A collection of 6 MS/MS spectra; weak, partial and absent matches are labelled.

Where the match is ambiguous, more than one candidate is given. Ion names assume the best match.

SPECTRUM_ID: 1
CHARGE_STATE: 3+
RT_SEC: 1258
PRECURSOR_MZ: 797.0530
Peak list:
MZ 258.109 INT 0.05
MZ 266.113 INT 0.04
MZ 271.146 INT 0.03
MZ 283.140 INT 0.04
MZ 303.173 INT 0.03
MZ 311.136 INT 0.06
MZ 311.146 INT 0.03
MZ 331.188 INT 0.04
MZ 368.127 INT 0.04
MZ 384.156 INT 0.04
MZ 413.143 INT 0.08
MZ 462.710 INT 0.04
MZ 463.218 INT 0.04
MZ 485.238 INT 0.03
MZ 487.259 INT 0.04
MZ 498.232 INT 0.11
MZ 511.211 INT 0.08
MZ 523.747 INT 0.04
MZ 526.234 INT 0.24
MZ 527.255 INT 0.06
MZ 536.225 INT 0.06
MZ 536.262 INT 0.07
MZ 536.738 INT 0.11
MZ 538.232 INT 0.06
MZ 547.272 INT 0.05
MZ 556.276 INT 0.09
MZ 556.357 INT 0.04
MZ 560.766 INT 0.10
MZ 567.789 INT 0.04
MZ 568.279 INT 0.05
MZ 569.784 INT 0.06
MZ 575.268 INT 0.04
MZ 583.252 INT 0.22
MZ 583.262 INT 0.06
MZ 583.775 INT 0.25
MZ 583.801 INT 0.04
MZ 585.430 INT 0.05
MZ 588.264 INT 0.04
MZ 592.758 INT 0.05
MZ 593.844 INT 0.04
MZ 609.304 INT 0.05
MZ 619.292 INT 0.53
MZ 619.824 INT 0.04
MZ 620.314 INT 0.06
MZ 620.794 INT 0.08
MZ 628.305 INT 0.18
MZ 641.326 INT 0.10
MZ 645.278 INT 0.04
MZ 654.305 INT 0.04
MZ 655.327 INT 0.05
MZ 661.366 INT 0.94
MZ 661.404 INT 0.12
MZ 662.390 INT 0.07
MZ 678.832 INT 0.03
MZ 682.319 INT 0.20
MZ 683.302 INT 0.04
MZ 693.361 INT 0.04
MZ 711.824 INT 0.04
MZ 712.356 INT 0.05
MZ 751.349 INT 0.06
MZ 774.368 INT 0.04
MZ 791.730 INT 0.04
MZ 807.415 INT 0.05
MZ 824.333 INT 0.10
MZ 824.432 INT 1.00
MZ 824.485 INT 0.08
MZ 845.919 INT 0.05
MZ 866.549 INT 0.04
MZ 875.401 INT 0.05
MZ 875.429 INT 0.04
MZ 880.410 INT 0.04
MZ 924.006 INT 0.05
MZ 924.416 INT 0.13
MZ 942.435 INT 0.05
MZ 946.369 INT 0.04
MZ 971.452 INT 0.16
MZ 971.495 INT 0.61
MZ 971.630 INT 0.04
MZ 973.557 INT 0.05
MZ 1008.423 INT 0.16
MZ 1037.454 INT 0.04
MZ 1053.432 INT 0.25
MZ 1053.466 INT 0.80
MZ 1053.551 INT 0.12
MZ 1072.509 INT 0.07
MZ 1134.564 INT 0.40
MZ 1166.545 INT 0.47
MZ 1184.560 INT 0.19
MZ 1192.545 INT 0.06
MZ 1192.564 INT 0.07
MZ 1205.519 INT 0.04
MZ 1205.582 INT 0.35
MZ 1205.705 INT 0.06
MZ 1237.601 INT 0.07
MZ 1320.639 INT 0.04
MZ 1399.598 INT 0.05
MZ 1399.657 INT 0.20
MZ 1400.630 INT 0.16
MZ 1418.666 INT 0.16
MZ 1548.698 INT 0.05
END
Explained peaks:
258.109 internal QE
266.113 b2-H2O
331.188 y5++
413.143 b3-H2O
485.238 internal NQEL
487.259 internal PELF
526.234 b4-H2O
567.789 y8++
583.252 b5-H2O
661.366 y5
682.319 b6-H2O
807.415 y6-NH3
824.432 y6
924.416 b8-H2O
942.435 b8
971.495 y7
1053.466 b9-H2O
1134.564 y8
1166.545 b10-H2O
1184.560 b10
1237.601 b11-H2O
1418.666 b12
1548.698 b13-NH3
Ranking:
  E[Carbamidomethyl]PM[Oxidation]IGVNQELAYFYPELFR (confidence 0.30)

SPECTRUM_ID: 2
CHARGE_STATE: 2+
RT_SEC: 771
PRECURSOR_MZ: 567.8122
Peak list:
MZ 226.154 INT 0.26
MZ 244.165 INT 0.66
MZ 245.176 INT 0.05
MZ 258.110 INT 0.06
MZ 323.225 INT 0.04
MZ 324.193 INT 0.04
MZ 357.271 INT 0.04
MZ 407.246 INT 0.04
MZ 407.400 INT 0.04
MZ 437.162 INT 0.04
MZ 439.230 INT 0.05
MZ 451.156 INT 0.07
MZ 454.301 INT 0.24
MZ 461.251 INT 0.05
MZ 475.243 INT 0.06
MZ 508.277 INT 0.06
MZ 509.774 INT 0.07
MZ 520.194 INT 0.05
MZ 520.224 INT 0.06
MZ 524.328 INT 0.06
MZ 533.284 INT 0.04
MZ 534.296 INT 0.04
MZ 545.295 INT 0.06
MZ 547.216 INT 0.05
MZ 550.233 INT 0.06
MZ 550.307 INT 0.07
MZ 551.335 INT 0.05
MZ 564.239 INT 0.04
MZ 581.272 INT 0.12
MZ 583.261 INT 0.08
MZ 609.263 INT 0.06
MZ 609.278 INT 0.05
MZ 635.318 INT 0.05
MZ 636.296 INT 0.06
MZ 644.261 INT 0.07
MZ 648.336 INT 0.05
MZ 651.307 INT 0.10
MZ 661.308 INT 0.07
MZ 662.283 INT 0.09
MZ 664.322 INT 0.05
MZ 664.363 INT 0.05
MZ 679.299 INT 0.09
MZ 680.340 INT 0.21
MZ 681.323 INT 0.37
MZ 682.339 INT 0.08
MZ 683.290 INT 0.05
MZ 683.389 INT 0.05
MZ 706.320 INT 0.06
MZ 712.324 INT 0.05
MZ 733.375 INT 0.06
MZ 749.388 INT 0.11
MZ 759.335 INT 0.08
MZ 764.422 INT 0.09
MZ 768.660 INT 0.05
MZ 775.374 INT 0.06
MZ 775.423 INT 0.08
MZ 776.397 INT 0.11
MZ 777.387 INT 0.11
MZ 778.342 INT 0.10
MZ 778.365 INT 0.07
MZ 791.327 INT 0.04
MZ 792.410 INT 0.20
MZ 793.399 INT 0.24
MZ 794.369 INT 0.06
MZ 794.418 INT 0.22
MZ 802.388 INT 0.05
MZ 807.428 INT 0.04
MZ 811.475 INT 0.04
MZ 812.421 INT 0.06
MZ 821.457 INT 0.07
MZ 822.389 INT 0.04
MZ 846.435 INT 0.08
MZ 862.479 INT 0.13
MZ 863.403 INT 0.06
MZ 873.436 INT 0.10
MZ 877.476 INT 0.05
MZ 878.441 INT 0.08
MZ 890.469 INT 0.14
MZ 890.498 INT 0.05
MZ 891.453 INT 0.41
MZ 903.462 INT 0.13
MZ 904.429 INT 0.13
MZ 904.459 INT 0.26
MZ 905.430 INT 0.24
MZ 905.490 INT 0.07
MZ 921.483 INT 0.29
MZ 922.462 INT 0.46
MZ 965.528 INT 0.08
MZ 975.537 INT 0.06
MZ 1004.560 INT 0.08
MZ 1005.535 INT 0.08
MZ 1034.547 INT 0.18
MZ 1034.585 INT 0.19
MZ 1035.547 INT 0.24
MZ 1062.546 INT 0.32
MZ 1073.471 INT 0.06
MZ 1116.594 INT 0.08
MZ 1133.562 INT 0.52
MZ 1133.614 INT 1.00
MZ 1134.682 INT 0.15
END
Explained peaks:
226.154 y2-H2O
244.165 y2
324.193 b3-NH3
454.301 y4
534.296 y5-NH3
648.336 y6-NH3
681.323 b6
776.397 y7-H2O
777.387 y7-NH3
778.365 b7
794.418 y7
873.436 b8-H2O
891.453 b8
904.459 y8-H2O
905.430 y8-NH3
922.462 y8
1035.547 y9
Ranking:
  VLQENN[Ammonia-loss]PIPK (confidence 0.55)
  VLQEN[Ammonia-loss]NPIPK (confidence 0.20)

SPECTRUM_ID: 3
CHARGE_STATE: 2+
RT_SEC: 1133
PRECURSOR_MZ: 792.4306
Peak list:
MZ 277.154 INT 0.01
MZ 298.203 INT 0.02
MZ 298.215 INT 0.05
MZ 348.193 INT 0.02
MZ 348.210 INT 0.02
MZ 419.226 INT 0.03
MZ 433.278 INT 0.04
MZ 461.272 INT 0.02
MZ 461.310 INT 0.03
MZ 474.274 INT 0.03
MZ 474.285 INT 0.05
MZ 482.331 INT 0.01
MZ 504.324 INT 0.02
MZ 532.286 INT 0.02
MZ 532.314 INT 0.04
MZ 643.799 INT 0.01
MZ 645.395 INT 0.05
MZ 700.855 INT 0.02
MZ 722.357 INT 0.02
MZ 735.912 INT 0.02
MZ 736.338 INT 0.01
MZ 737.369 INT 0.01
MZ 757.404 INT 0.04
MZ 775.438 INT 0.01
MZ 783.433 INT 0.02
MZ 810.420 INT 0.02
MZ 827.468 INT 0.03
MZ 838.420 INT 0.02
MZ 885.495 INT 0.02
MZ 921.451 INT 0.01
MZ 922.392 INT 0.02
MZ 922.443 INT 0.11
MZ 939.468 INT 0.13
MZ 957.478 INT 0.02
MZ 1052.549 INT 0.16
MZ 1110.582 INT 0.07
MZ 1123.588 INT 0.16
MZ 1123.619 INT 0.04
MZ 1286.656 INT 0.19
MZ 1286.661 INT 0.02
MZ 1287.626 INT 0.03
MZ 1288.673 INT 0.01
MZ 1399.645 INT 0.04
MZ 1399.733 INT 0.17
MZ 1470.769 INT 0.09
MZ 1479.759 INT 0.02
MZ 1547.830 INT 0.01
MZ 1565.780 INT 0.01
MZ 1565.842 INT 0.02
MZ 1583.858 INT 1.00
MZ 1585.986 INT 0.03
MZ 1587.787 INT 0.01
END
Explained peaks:
277.154 internal LY
298.215 b3
348.193 internal ALY
419.226 internal ALYA
433.278 a4
461.272 b4
474.285 y3
532.314 b5
645.395 b6
722.357 y6-NH3
783.433 p-H2O++
810.420 y7
827.468 b8-H2O
921.451 y8-H2O
922.443 y8-NH3
939.468 y8
1052.549 y9
1110.582 b11
1123.588 y10
1286.656 y11
1399.733 y12
1470.769 y13
1583.858 p
Ranking:
  LALYALEAGPE[Dehydrated]WIR (confidence 0.55)
  LALYALE[Dehydrated]AGPEWIR (confidence 0.30)

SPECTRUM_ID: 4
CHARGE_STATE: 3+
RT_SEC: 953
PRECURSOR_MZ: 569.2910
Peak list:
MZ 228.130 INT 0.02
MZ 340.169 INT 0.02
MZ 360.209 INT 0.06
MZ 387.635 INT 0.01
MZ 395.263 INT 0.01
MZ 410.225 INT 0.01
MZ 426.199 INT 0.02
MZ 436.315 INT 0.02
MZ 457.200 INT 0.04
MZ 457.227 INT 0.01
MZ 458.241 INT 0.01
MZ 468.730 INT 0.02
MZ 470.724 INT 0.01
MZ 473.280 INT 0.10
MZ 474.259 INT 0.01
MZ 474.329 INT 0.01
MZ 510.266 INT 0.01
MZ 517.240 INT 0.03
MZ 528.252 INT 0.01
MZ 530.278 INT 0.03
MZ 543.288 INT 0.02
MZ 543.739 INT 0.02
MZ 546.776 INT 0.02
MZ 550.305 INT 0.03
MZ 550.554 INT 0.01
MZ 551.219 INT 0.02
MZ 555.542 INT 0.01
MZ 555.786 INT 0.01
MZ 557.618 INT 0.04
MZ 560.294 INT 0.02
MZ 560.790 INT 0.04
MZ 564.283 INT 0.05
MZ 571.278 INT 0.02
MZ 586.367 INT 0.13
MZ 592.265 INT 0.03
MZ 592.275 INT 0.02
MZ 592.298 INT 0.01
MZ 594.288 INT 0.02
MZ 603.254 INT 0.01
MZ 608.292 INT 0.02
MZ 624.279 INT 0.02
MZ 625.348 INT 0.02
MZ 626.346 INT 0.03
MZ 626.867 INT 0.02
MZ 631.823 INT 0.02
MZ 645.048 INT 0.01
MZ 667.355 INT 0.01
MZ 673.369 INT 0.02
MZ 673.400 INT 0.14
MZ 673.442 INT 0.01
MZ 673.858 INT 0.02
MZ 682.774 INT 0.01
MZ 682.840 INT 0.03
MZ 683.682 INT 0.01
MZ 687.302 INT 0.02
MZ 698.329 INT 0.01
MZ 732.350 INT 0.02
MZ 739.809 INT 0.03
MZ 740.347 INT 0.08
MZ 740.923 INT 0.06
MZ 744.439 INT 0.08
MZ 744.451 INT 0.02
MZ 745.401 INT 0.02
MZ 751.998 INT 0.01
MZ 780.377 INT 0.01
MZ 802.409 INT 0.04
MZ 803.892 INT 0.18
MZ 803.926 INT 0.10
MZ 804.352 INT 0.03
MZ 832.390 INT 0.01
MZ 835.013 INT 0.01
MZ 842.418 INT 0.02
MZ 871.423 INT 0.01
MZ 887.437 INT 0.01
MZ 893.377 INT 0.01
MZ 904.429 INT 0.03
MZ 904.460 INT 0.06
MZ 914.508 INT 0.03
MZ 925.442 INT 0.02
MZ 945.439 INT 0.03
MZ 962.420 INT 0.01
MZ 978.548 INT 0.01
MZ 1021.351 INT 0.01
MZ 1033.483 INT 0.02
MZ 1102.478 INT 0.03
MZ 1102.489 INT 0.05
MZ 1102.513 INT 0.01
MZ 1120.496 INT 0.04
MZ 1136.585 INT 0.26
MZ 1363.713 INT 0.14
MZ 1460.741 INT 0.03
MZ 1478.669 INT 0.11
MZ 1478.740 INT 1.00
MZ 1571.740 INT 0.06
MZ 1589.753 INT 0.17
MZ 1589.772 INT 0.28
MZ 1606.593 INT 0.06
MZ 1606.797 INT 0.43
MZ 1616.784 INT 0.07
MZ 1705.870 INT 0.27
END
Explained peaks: none
Ranking: no reliable match

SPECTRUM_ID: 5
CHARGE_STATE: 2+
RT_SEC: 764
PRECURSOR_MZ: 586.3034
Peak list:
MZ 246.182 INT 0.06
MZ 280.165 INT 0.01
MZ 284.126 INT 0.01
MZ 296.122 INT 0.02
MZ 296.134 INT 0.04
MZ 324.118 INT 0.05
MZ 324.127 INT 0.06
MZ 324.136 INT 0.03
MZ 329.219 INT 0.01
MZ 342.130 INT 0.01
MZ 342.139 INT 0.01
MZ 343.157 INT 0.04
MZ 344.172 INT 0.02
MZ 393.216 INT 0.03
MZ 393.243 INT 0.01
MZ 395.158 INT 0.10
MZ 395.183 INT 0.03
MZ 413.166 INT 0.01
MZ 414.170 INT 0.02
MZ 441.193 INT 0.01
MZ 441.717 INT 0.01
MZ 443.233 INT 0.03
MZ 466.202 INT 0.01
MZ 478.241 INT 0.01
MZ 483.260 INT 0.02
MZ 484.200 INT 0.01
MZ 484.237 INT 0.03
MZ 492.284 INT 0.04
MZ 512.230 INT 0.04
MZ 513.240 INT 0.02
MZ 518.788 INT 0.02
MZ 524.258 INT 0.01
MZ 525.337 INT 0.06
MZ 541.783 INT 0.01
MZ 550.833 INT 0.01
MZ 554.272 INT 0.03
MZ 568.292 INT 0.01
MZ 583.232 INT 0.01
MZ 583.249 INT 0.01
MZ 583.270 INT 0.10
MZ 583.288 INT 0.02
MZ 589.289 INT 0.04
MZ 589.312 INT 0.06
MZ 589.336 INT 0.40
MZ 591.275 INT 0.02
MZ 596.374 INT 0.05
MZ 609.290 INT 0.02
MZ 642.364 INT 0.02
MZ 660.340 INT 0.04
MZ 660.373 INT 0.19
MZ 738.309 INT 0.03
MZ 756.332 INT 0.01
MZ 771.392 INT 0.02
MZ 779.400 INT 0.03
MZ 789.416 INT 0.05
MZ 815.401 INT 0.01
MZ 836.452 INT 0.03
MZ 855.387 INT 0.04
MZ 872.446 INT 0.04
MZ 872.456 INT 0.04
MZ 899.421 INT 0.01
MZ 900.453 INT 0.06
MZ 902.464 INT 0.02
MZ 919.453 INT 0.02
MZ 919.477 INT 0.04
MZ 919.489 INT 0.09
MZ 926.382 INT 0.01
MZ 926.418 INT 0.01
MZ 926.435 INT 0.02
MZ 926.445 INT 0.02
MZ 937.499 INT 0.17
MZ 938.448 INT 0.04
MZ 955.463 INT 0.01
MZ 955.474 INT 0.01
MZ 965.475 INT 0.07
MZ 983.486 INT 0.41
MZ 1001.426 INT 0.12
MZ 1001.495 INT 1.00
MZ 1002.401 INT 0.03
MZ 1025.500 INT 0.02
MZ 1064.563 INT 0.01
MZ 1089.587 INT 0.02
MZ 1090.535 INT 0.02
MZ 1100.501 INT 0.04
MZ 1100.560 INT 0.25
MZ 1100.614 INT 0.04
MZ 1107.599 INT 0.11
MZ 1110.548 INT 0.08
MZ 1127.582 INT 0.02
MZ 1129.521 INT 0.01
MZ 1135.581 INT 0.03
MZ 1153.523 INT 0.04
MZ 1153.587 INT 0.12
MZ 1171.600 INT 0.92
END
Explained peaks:
246.182 y2
284.126 internal T[Dehydrated]EA
324.118 internal ET[Dehydrated]E-H2O
329.219 y3-CH4SO
342.130 internal ET[Dehydrated]E
393.216 y3
413.166 internal ET[Dehydrated]EA
443.233 internal PVM[Oxidation]V
484.237 a5
492.284 y4
512.230 b5
525.337 y5-CH4SO
541.783 y10-H2O++
583.270 b6
589.336 y5
596.374 y6-CH4SO
660.373 y6
779.400 b8
789.416 y7
872.456 y8
926.435 b9
937.499 y9-CH4SO
983.486 y9-H2O
1001.495 y9
1025.500 b10
1100.560 y10
1171.600 p
Ranking:
  AVET[Dehydrated]EAPVM[Oxidation]VK (confidence 0.80)
  AVE[Dehydrated]TEAPVM[Oxidation]VK (confidence 0.10)

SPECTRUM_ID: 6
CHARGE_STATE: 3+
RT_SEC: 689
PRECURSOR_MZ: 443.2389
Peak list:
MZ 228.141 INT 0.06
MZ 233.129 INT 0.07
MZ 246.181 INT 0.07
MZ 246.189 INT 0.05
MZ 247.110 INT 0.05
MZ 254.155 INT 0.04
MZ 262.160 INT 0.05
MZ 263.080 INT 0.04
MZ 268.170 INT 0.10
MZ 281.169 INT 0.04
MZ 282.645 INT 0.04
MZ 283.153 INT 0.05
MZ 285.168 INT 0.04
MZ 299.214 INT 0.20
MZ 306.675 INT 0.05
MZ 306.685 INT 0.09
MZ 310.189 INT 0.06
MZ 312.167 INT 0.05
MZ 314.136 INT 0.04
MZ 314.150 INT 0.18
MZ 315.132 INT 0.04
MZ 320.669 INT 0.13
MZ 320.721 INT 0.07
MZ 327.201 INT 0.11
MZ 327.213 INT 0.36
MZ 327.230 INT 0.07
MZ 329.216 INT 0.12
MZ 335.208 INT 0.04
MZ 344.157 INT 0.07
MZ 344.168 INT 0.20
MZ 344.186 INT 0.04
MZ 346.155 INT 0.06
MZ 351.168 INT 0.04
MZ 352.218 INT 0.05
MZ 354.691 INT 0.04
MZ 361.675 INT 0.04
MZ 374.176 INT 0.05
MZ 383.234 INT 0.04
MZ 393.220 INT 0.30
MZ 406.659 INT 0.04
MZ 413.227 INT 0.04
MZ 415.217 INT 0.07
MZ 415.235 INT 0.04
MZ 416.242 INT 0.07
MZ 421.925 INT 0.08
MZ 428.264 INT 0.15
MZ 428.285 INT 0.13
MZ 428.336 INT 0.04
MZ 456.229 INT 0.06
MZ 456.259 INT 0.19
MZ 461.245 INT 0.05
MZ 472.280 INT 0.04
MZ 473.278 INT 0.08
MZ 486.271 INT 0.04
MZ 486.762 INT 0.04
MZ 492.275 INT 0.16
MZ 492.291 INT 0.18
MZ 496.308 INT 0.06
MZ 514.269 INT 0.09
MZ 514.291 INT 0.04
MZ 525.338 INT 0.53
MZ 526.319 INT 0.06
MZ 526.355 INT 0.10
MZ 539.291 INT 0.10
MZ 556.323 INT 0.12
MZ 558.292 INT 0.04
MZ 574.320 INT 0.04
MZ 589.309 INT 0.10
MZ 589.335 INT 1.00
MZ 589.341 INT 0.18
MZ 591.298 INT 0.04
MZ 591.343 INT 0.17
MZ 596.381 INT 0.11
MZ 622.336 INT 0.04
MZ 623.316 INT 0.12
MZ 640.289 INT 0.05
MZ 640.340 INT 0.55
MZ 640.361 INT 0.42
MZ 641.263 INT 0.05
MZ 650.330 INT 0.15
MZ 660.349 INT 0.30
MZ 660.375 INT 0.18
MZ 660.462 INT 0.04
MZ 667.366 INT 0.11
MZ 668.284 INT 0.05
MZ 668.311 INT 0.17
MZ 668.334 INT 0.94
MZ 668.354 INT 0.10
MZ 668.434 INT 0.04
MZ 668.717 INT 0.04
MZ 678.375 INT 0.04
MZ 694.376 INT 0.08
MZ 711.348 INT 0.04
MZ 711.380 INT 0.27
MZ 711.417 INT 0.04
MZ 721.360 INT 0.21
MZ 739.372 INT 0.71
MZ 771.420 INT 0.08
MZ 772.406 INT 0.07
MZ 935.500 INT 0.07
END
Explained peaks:
228.141 b2
246.181 y2
247.110 internal VM[Oxidation]
299.214 a3
310.189 b3-NH3
327.213 b3
329.216 y3-CH4SO
361.675 b7-NH3++
393.220 y3
428.264 a4
428.285 y4-CH4SO
456.259 b4
492.291 y4
525.338 y5-CH4SO
539.291 b5
589.335 y5
591.298 b11++
640.340 a6
650.330 b6-H2O
660.375 y6
668.334 b6
711.380 a7
721.360 b7-H2O
739.372 b7
771.420 y7-H2O
772.406 y7-NH3
935.500 b9
Ranking:
  RAVET[Dehydrated]EAPVM[Oxidation]VK (confidence 0.55)
  RAVETE[Dehydrated]APVM[Oxidation]VK (confidence 0.30)

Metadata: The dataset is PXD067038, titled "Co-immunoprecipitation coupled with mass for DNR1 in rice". The sample analysed here came from Oryza sativa. The study seeks protein interactors of DNR1, a rice factor regulating nitrogen use efficiency. DNR1-Flag was immunoprecipitated from transgenic rice lines and co-purified proteins were identified by mass spectrometry. Sample details: strain: Zhonghua 11; genotype: pAct::DNR1-Flag transgenic; treatment: anti-Flag co-immunoprecipitation of DNR1-Flag; extract: anti-Flag immunoprecipitate, gel band. Proteins were cut into peptides with trypsin. MS instrument: autoflex | fragmentation: CID.